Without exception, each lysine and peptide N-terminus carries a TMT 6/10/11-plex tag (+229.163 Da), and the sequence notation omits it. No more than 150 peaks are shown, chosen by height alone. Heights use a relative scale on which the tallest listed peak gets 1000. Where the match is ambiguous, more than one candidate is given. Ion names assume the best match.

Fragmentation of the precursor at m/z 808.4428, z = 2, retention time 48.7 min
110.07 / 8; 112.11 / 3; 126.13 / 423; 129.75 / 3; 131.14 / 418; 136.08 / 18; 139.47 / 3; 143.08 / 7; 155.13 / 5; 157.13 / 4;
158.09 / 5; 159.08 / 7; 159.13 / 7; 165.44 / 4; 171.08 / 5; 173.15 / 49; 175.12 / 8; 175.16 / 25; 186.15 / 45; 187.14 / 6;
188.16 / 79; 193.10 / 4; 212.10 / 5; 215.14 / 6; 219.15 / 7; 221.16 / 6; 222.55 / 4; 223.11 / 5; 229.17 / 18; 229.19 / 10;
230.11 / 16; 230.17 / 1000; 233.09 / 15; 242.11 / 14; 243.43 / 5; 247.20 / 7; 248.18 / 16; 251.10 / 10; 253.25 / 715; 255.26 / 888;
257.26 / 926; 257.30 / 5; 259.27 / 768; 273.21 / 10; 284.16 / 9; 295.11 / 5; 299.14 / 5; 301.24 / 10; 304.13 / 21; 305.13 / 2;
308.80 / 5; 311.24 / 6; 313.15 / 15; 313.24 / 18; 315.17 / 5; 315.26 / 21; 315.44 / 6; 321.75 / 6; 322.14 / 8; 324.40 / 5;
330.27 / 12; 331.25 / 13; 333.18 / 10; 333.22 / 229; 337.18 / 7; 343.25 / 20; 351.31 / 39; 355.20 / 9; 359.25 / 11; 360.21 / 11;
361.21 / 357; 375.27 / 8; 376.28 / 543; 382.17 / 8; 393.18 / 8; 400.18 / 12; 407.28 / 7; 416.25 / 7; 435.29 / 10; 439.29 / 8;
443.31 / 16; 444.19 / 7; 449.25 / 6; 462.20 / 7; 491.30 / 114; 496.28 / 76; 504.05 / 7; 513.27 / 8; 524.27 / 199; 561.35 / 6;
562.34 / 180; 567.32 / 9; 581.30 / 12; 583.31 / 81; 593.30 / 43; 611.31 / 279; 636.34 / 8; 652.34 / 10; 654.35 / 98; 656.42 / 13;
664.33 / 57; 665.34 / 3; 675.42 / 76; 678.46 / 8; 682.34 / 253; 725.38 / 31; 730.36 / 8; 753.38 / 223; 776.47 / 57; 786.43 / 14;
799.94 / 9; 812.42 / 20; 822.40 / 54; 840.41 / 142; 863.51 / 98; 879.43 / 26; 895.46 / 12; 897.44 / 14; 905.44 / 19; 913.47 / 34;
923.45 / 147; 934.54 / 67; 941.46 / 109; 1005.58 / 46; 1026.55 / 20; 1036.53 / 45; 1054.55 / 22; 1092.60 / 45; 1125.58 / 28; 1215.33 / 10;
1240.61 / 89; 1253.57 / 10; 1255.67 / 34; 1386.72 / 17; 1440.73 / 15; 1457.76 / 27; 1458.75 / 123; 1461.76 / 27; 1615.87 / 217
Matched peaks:
* 376.28 = y1 +K
* 491.30 = y2 +D
* 562.34 = y3 +A
* 675.42 = y4 +I
* 776.47 = y5 +T
* 863.51 = y6 +S
* 934.54 = y7 +A
* 1005.58 = y8 +A
* 1092.60 = y9 +S
* 1255.67 = y10 +Y
* 361.21 = b1 +M
* 524.27 = b2 +Y
* 611.31 = b3 +S
* 682.34 = b4 +A
* 753.38 = b5 +A
* 840.41 = b6 +S
* 941.46 = b7 +T
* 1054.55 = b8 +I
* 1125.58 = b9 +A
* 1240.61 = b10 +D
* 359.25 = y1-NH3
* 593.30 = b3-H2O
* 664.33 = b4-H2O
* 822.40 = b6-H2O
* 923.45 = b7-H2O
* 1036.53 = b8-H2O
* 333.22 = a1
* 496.28 = a2
* 583.31 = a3
* 654.35 = a4
* 725.38 = a5
* 812.42 = a6
* 913.47 = a7
* 1026.55 = a8
* 1615.87 = precursor
* 143.08 = internal AA
* 159.08 = internal SA
* 187.14 = internal TI-CO
* 212.10 = internal SAA-H2O
* 215.14 = internal TI
* 223.11 = internal YS-CO
* 230.11 = internal SAA
* 233.09 = internal YS-H2O
* 251.10 = internal YS
* 304.13 = internal YSA-H2O
* 322.14 = internal YSA
* 393.18 = internal YSAA
* 136.08 = Imm-Y
* 230.17 = intact tag
* 126.13 = reporter
* 131.14 = reporter
* 305.13 = internal YSA-H2O iso1
* 665.34 = b4-H2O iso1
Match: MYSAASTIADK (0.99)
Modifications: only the fixed ones | Formula: C65[13C]8H120N14[15N]2O22S | Calculated monoisotopic mass: 1614.8693 Da | Share of listed intensity explained: 58% | Backbone bonds with an ion: 10 of 10 | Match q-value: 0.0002 | From protein: Low-temperature-induced 65 kDa protein (KIW84_012911, A0A9D5BIT4) | Residues: 597-607 | Species: Pisum sativum | Neutral mass: 1614.871 Da | Order taken from the database: none

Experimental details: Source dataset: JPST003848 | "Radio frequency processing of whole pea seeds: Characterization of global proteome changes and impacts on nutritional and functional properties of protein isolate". Biological source: Lathyrus oleraceus subsp. oleraceus. Conditions of this sample: material: seed protein isolate. The enzyme used for digestion was trypsin. These spectra were measured on Q Exactive.